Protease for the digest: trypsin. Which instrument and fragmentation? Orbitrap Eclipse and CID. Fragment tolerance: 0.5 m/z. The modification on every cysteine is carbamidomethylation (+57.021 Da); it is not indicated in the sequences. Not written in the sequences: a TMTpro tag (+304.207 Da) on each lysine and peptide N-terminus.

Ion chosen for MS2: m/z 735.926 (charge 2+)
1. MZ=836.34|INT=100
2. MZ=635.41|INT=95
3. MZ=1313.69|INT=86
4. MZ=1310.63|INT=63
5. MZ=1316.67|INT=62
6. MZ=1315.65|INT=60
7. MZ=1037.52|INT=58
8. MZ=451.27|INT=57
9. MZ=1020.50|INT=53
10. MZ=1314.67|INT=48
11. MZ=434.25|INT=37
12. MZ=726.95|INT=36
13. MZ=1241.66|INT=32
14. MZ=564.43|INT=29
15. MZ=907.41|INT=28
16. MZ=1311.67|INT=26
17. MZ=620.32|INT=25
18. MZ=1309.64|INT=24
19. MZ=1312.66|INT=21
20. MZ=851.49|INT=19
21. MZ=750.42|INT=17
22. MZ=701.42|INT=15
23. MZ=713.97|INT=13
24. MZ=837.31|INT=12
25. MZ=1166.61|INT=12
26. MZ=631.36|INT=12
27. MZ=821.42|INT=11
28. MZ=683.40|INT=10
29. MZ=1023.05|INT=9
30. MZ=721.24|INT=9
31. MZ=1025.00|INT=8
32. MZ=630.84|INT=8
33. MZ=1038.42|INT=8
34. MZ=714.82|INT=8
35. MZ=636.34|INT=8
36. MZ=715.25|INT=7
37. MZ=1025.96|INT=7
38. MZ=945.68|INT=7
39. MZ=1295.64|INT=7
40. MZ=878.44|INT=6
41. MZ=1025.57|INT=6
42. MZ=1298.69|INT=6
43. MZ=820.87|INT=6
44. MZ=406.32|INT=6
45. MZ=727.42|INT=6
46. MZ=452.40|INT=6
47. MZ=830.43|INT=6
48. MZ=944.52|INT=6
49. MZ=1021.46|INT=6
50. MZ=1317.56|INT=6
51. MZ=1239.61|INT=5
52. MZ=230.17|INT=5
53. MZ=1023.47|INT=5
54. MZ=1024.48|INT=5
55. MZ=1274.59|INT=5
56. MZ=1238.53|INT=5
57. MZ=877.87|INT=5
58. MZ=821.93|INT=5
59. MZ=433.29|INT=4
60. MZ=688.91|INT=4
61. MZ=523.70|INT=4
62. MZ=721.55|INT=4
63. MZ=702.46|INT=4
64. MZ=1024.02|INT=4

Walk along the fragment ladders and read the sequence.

Converting the precursor at m/z 735.926 (2+) to neutral mass gives 1469.837 Da.

Series: y; read from: C-terminus; start: water plus a proton (19.018):
y1 451.27: +432.25 = K(+304.21)
y2 564.43: +113.16 = L/I
y3 635.41: +70.98 = A
y4 750.42: +115.01 = D
y5 851.49: +101.07 = T
y6 1037.52: +186.03 = W
Last y ion to whole peptide (MH+): 433.32 = E with the terminal +304.21

The b series goes from the N-terminus, and its starting value is a proton (1.007):
b1 434.25: +433.24 = E with the terminal +304.21
b2 620.32: +186.07 = W
b3 721.24: +100.92 = T
b4 836.34: +115.10 = D
b5 907.41: +71.07 = A
b6 1020.50: +113.09 = L/I
Beyond the last b ion, up to the whole peptide (MH+, less water): 432.33 = K(+304.21)

The peptide EWTDALK is the match, with a theoretical mass of 1469.838 Da. The steps do not tell L from I, so the letters chosen there are not shown by the ladders.

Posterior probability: 0.99
Fragment assignments: a1 406.32 | y1-H2O 433.29 | b1 434.25 | y1 451.27 | y1 isotope 452.40 | y2 564.43 | b2 620.32 | y3 635.41 | y3 isotope 636.34 | b3 721.24 | precursor-H2O(2+) 726.95 | y4 750.42 | b4 836.34 | b4 isotope 837.31 | y5 851.49 | b5 907.41 | b6 1020.50 | b6 isotope 1021.46 | y6 1037.52 | y6 isotope 1038.42